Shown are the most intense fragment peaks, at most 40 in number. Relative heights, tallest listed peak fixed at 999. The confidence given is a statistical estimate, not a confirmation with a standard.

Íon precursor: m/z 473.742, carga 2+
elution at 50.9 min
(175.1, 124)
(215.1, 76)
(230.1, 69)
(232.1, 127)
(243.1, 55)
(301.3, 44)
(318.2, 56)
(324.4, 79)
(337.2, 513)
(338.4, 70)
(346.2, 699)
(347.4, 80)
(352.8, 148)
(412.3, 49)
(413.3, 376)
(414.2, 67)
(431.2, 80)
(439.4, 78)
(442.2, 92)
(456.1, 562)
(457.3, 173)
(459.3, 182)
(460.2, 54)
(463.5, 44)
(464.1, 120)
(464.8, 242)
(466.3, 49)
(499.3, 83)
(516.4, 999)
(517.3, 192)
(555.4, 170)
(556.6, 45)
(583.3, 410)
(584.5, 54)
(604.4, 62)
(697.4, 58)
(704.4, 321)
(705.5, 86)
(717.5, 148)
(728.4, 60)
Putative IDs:
1. ELGMGINGR (0.99)
Mods: none
Calculated mass: 945.4702 Da
Explained intensity: 63%
Source protein: succinate dehydrogenase (sdhA, Q1D6J1)
Residues: 312-320
Protein's organism: Myxococcus xanthus
Neutral mass: 945.469 Da
Residues the ladder does not order: E1-L2
Peak identities:
(175.1, 124) = y1
(215.1, 76) = n/a
(230.1, 69) = n/a
(232.1, 127) = y2
(243.1, 55) = b2
(301.3, 44) = n/a
(318.2, 56) = n/a
(324.4, 79) = y6²⁺
(337.2, 513) = n/a
(338.4, 70) = n/a
(346.2, 699) = y3
(347.4, 80) = n/a
(352.8, 148) = y7²⁺
(412.3, 49) = n/a
(413.3, 376) = b4-H2O
(414.2, 67) = b4-H2O isotope
(431.2, 80) = b4
(439.4, 78) = n/a
(442.2, 92) = y4-NH3
(456.1, 562) = n/a
(457.3, 173) = n/a
(459.3, 182) = y4
(460.2, 54) = n/a
(463.5, 44) = n/a
(464.1, 120) = n/a
(464.8, 242) = prec-H2O²⁺
(466.3, 49) = n/a
(499.3, 83) = y5-NH3
(516.4, 999) = y5
(517.3, 192) = y5 isotope
(555.4, 170) = n/a
(556.6, 45) = n/a
(583.3, 410) = b6-H2O
(584.5, 54) = n/a
(604.4, 62) = n/a
(697.4, 58) = b7-H2O
(704.4, 321) = y7
(705.5, 86) = y7 isotope
(717.5, 148) = n/a
(728.4, 60) = n/a

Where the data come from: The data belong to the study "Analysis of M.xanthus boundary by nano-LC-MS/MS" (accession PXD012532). Sample species: Myxococcus xanthus DK 1622. Colony cells at interaction zone scraped from CTT agar, sonicated in PBS, reduced/alkylated, filter desalted, trypsin in-solution digest, ZipTip C18; nano-LC C18 (Reprosil) 120 min gradient, LTQ Orbitrap Velos Pro, DDA top10 CID. Conditions of this sample: strain: DK1622; material: colony cells from interaction zone; medium: CTT agar (1.5%); pairing: wild type with wild type (non-boundary); genotype: wild type. Proteins were proteolysed with trypsin. The fragmentation method was CID, and the measurements were made on LTQ Orbitrap Velos. Fragment masses are of low resolution, good to about 0.5 m/z.